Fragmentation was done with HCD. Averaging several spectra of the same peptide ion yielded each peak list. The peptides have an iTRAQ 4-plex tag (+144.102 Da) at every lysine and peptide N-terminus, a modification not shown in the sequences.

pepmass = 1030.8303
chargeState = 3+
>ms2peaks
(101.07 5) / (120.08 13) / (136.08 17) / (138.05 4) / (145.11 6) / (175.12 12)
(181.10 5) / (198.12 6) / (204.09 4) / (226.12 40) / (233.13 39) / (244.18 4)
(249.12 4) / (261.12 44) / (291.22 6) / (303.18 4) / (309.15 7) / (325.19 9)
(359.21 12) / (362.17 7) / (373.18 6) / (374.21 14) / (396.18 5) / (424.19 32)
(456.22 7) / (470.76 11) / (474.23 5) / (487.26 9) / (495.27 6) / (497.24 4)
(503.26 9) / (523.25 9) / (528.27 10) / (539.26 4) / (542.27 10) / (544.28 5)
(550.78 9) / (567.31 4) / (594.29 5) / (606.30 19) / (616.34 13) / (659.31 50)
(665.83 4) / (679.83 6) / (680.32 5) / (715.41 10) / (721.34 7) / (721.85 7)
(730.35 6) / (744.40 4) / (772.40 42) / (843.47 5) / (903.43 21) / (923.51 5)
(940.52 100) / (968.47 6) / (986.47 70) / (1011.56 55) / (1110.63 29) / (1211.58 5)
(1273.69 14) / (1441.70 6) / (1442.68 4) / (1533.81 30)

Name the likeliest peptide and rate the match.
VDQGDLMT(+79.97)PQFTPYYVAPQVLEAQR
Posterior probability: 0.99

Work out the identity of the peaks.
101.07 (Imm-Q) | 120.08 (Imm-F) | 136.08 (Imm-Y) | 145.11 (tag ion) | 175.12 (y1) | 198.12 (int PQ-CO) | 226.12 (int PQ) | 233.13 (int PY-CO) | 244.18 (b1) | 249.12 (int FT) | 261.12 (int PY) | 303.18 (y2) | 325.19 (int PQV) | 359.21 (b2) | 362.17 (int TPY) | 373.18 (int PQF) | 374.21 (y3) | 424.19 (int PYY) | 470.76 (y8²⁺) | 474.23 (int PQFT) | 487.26 (b3) | 497.24 (int YYVA) | 503.26 (y4) | 523.25 (int PYYV) | 544.28 (b4) | 567.31 (int PQVLE) | 594.29 (int PYYVA) | 616.34 (y5) | 659.31 (b5) | 715.41 (y6) | 744.40 (a6) | 772.40 (b6) | 843.47 (y7) | 903.43 (b7) | 940.52 (y8) | 986.47 (b8-H3PO4) | 1011.56 (y9) | 1110.63 (y10) | 1211.58 (b10-H3PO4) | 1273.69 (y11) | 1533.81 (y13)

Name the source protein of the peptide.
MAP kinase-activated protein kinase 5 (Mapkapk5, O54992), residues 175 to 199.